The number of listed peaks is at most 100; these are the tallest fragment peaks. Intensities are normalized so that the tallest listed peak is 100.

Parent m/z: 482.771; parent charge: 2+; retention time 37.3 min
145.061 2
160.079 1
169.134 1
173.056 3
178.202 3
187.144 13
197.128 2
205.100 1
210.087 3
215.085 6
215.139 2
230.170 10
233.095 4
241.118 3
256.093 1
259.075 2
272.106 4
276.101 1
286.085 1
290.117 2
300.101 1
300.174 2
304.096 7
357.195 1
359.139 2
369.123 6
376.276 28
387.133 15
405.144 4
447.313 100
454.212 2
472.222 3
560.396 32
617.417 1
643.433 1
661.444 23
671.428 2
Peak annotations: 145.061 a2; 173.056 b2; 187.144 int TI-28; 197.128 int TI-18; 205.100 int MT-28; 215.085 int MT-18; 215.139 int TI; 230.170 cleaved tag; 233.095 int MT; 272.106 int GMT-18; 276.101 a3; 286.085 b3-18; 290.117 int GMT; 304.096 b3; 376.276 y1; 387.133 b4-18; 405.144 b4; 447.313 y2; 560.396 y3; 643.433 y4-18; 661.444 y4
Likeliest peptide: DGMTIAK[TMT6plex] - 98%
Modifications: a TMT 6/10/11-plex tag on K7
Theoretical neutral mass: 963.5262 Da
Share of listed intensity explained: 89%
Bond coverage: 5 of 6
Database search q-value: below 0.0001
Measured neutral mass: 963.527 Da
Order not fixed by the main ion series: D1-G2

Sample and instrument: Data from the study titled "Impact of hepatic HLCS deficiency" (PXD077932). Organism of origin: Mus musculus. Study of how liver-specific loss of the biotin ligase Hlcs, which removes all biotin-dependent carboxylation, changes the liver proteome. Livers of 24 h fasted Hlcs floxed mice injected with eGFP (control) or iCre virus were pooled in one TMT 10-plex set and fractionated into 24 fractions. Recorded for this sample: run type: fraction series; material: liver; genotype: Hlcs floxed; time: 24 h fasted; tmt mix: eGFP-injected control and iCre-injected Hlcs liver knockout; fraction: 24. The protein sample was treated with trypsin for digestion. Peptides were fragmented with HCD and the spectra were recorded on Orbitrap Fusion Lumos.